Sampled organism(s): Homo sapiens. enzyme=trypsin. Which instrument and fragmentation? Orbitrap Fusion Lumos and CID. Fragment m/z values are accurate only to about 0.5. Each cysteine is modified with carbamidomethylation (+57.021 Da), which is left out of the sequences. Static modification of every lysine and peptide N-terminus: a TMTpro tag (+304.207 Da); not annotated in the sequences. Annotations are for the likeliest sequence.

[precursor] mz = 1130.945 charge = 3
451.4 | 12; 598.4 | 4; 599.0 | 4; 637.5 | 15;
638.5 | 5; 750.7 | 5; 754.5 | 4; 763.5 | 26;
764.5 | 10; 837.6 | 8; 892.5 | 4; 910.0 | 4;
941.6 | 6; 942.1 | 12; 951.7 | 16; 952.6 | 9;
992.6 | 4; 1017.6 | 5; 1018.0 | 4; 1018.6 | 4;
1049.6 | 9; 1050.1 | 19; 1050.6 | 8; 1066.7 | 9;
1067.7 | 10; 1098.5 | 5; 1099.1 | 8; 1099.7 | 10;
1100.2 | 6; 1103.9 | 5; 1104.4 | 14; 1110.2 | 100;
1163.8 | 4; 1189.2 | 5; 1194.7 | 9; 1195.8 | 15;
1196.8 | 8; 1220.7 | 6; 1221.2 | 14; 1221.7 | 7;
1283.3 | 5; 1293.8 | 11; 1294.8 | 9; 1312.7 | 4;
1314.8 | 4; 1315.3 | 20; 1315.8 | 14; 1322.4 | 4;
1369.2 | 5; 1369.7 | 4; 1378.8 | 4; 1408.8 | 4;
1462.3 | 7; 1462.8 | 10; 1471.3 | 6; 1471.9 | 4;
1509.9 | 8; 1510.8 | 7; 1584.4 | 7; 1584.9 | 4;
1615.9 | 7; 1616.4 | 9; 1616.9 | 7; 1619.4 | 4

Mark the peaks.
ion	m/z
y1	451.4
y3	637.5
y3 isotope	638.5
y4	750.7
b8 2+	754.5
b4	763.5
b4 isotope	764.5
y5	837.6
b11 2+	941.6
y6	951.7
y6 isotope	952.6
b13 2+ or y7-NH3	1049.6
y7	1066.7
y8	1194.7
b5	1195.8
b5 isotope	1196.8
b16 2+	1220.7
y9	1293.8
y9 isotope	1294.8
y18 2+	1314.8
y10	1408.8
y11	1509.9
y11 isotope	1510.8

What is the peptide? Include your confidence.
1. TEIDKPSQM(+15.99)QVTDVQDNSISVK (confident)

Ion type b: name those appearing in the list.
b4, b5, b8, b11 and b16.